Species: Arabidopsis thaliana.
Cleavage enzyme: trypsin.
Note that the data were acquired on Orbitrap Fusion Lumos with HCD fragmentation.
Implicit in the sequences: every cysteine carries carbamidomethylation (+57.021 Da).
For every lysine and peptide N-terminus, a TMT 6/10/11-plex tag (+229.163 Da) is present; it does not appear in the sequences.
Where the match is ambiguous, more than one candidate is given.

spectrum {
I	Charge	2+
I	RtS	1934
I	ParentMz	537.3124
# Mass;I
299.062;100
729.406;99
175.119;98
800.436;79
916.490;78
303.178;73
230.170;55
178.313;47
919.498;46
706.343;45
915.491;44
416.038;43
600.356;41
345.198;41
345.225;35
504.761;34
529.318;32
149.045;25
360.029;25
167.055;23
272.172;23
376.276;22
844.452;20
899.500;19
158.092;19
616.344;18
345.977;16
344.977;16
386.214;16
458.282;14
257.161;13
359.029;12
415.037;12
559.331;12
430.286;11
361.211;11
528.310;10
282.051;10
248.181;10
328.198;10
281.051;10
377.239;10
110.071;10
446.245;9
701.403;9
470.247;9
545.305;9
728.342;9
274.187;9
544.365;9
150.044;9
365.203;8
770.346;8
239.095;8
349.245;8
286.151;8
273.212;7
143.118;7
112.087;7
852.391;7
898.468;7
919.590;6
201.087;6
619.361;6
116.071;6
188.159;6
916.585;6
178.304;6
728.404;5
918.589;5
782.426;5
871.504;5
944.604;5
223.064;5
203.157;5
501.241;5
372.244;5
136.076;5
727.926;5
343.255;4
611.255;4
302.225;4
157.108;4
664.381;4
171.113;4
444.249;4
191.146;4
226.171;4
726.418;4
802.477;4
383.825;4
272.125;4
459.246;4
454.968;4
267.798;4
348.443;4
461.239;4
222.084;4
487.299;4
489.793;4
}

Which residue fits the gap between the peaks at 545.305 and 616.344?
gap=71.039; residue=alanine (A); residue mass=71.037

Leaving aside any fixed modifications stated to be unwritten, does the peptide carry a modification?
The answer is no.

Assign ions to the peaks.
mz,ion
175.119,y1
274.187,y2
345.225,y3
545.305,y5
616.344,y6
345.198,b1
458.282,b2
529.318,b3
600.356,b4
729.406,b5
800.436,b6
899.500,b7
157.108,y1-H2O
158.092,y1-NH3
257.161,y2-NH3
328.198,y3-NH3
782.426,b6-H2O
430.286,a2
701.403,a5
871.504,a7
528.310,parent-H2O^2+
272.125,int. AAE
112.087,imm. R-NH3
230.170,cleaved tag

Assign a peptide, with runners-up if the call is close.
DLAAEAVR - 0.99

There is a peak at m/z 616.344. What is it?
Assignment for m/z 616.344: y6, i.e. the last 6 residues (AAEAVR), charge 1+.